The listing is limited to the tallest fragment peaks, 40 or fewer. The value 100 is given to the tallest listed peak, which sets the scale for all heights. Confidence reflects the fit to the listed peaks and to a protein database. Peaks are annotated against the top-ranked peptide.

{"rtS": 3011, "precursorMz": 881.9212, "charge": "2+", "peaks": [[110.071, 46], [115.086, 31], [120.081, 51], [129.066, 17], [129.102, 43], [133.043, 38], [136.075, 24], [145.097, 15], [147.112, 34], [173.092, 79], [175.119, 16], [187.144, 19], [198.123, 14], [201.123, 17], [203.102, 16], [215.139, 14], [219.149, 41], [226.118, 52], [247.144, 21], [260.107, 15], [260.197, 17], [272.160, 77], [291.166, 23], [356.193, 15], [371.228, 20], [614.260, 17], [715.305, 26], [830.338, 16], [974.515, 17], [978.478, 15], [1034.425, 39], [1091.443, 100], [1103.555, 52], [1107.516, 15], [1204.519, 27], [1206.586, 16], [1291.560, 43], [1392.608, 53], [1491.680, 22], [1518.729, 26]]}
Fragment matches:
147.112  y1 +K
291.166  y3 +SG
614.260  y5 +C(+57.02)Y
715.305  y6 +T
830.338  y7 +D
1034.425  y9 +GF
1091.443  y10 +G
1204.519  y11 +L
1291.560  y12 +S
1392.608  y13 +T
1491.680  y14 +V
173.092  b2 +TA
272.160  b3 +V
371.228  b4 +V
129.102  y1-H2O
145.097  a2
201.123  int. VT
120.081  imm F
133.043  imm C(cam)
136.075  imm Y
Sequence: TAVVTSLGGFDTC(+57.02)YSGK [99%]
Theoretical neutral mass: 1761.8244 Da
Precursor mass error: +2.0 ppm
Share of listed intensity explained: 62%
Cleavages seen: 12 of 16
Observed mass: 1761.828 Da

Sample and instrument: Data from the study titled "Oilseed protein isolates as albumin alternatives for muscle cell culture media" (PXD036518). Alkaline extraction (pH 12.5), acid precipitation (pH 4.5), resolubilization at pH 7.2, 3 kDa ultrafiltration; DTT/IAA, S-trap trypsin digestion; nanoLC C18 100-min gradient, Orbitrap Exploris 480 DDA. Recorded for this sample: organism: Brassica napus; material: rapeseed protein isolate; extract: alkaline extraction, acid precipitation, soluble at pH 7.2, ultrafiltration 3 kDa. The protease used was trypsin. MS2 spectra: HCD, acquired on Orbitrap Exploris 480.